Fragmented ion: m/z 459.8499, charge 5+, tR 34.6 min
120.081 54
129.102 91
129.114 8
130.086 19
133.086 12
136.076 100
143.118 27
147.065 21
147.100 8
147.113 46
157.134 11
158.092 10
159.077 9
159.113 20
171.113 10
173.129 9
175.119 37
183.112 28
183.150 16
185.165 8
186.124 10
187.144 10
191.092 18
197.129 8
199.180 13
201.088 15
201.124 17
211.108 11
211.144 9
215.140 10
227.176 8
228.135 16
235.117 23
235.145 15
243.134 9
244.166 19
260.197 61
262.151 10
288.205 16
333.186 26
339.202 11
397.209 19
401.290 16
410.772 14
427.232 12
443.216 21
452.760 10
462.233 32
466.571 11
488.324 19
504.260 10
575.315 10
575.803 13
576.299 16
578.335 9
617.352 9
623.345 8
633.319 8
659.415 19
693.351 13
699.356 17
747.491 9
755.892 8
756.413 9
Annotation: 175.119 (y1), 262.151 (y2), 333.186 (y3), 462.233 (y4), 575.315 (y5), 575.803 (y10^2+), 228.135 (b2), 699.356 (b12^2+), 466.571 (b12^3+), 755.892 (b13^2+), 504.260 (b13^3+), 158.092 (y1-17), 211.108 (b2-17), 129.114 (imm(R)), 576.299 (y10^2+ iso1)
Match: VQNVVEKPHNDHLPLLEASR
ID confidence: 90%
Elemental formula: C100H163N31O31 | Monoisotopic mass: 2294.2131 Da | Error: -0.0 ppm | Intensity explained: 20% | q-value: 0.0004 | Measured neutral mass: 2294.213 Da | Order not shown by the fragments: V1-Q2, N3-N10, D11-H12, P14-L15

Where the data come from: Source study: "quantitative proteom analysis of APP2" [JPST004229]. The sample was prepared from Arabidopsis thaliana. The protease used was trypsin. Spectra from Orbitrap Exploris 480, fragmentation method HCD.